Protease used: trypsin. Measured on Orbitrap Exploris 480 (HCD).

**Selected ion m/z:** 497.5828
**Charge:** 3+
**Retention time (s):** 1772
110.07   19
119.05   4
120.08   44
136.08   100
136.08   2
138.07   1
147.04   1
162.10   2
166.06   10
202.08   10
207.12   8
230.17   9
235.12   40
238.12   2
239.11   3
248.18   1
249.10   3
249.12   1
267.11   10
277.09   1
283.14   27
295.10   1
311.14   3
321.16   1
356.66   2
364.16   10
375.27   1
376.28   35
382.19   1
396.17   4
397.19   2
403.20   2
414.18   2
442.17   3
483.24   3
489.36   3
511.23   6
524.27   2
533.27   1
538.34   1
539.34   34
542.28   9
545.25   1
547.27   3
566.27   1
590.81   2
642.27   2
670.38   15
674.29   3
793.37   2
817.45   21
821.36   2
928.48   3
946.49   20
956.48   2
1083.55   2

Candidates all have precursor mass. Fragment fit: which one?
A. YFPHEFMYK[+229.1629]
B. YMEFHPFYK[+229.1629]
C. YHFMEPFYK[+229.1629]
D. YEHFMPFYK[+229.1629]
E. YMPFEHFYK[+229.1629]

Best fit: A
How many b and y ions match? 12 for A, 2 for B, 2 for C, 2 for D and 2 for E.

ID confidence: high, 99%
Peak identities: Imm-Y 136.08, Imm-F 120.08, int PH 235.12, y1 376.28, y2 539.34, a2 283.14, y4 817.45, y5 946.49, Imm-H 110.07, y3 670.38, int PHE 364.16, int HE 267.11, y6++ 542.28, cleaved tag 230.17, int PH-CO 207.12, int FPHE 511.23, int HEF-H2O 396.17, b5 674.29, int HE-CO 239.11, y5-H2O 928.48, int HE-H2O 249.10, b2 311.14, int HEF 414.18, int PHEFM 642.27, y7++ 590.81, b6 821.36, a6 793.37, y6 1083.55, int FPH 382.19, b4 545.25, y6-H2O++ 533.27